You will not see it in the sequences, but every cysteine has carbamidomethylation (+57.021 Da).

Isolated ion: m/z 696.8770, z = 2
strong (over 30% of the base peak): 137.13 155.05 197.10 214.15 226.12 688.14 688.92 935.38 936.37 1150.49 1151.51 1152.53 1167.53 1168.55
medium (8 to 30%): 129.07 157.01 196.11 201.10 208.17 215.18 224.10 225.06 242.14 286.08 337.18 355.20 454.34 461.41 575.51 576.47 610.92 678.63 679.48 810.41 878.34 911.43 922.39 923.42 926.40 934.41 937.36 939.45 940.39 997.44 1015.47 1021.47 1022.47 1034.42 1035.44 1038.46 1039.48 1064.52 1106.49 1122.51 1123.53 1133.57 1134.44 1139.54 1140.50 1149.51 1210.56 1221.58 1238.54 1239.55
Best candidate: QISSLR[Label:13C(6)15N(4)]DEVEAK[Label:13C(6)15N(2)] (high)
Mods: a heavy SILAC label on R6 and a heavy SILAC label on K12
Error: +1.4 ppm
Protein: Kinesin-1 heavy chain (KIF5B, P33176)
Taxon: Homo sapiens
Annotation:
* 137.13 = y_1-H2O
* 155.05 = y_1
* 208.17 = y_2-H2O
* 214.15 = a_2
* 224.10 = b_2-H2O
* 225.06 = b_2-NH3
* 226.12 = y_2
* 242.14 = b_2
* 337.18 = y_3-H2O
* 355.20 = y_3
* 454.34 = y_4
* 688.14 = p-H2O++
* 810.41 = b_7
* 911.43 = a_8
* 922.39 = b_8-NH3
* 923.42 = b_8-NH3 isotope
* 939.45 = b_8
* 940.39 = b_8 isotope
* 1021.47 = b_9-NH3
* 1022.47 = b_9-NH3 isotope
* 1038.46 = b_9
* 1039.48 = b_9 isotope
* 1064.52 = y_9
* 1133.57 = y_10-H2O
* 1134.44 = y_10-H2O isotope
* 1139.54 = a_10
* 1149.51 = b_10-H2O
* 1150.49 = b_10-NH3
* 1151.51 = y_10
* 1152.53 = y_10 isotope
* 1167.53 = b_10
* 1168.55 = b_10 isotope
* 1210.56 = a_11
* 1221.58 = b_11-NH3
* 1238.54 = b_11

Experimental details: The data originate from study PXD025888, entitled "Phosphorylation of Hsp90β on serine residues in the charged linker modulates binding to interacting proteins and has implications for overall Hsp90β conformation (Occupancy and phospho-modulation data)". Organism of origin: Homo sapiens. Source instrument: Orbitrap Fusion. Fragment masses are of low resolution, good to about 0.5 m/z.